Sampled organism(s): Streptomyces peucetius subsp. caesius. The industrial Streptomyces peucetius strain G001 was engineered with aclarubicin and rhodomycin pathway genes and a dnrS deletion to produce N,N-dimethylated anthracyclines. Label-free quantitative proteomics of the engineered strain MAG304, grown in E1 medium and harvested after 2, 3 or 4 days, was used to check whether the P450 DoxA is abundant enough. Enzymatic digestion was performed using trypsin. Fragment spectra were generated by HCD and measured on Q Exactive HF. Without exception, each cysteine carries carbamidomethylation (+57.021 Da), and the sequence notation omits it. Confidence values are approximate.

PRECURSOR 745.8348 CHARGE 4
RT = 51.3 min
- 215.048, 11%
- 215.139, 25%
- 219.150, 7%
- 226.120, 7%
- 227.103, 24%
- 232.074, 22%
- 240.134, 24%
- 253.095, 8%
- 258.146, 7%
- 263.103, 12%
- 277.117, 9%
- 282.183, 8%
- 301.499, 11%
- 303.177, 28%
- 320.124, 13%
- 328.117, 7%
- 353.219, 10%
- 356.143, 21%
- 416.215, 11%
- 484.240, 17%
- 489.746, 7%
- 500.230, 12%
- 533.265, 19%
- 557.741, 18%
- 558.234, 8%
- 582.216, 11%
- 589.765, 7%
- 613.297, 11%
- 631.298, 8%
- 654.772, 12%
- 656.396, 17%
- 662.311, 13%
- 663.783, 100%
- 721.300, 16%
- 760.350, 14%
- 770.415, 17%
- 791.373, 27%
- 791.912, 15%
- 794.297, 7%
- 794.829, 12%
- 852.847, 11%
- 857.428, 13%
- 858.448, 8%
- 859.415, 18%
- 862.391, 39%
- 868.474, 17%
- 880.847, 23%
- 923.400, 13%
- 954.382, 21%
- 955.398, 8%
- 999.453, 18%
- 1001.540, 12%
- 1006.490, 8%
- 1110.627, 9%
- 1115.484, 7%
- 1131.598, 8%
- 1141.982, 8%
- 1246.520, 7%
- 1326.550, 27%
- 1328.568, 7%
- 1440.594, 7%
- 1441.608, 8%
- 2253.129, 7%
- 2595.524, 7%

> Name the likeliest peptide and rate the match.
LTPEEKFEVFGDFDPDDHAEETEQR
Match probability: 99%

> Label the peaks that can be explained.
[(215.14, "b2"), (227.10, "int(PE)"), (240.13, "int(EK-H2O)"), (253.10, "int(DH)"), (258.15, "int(EK)"), (263.10, "int(DF)"), (277.12, "int(FE)"), (303.18, "y2"), (320.12, "int(FGD)"), (328.12, "int(DPD)"), (356.14, "int(PEE)"), (484.24, "int(PEEK)"), (500.23, "y8++"), (533.27, "y4"), (557.74, "y9++"), (654.77, "y11-H2O++"), (662.31, "y5"), (663.78, "y11++"), (721.30, "y12++"), (760.35, "int(PEEKFE)"), (794.83, "y13++"), (862.39, "y7"), (880.85, "y15++"), (954.38, "y16++"), (999.45, "y8"), (1141.98, "y19++"), (1326.55, "y11"), (1441.61, "y12")]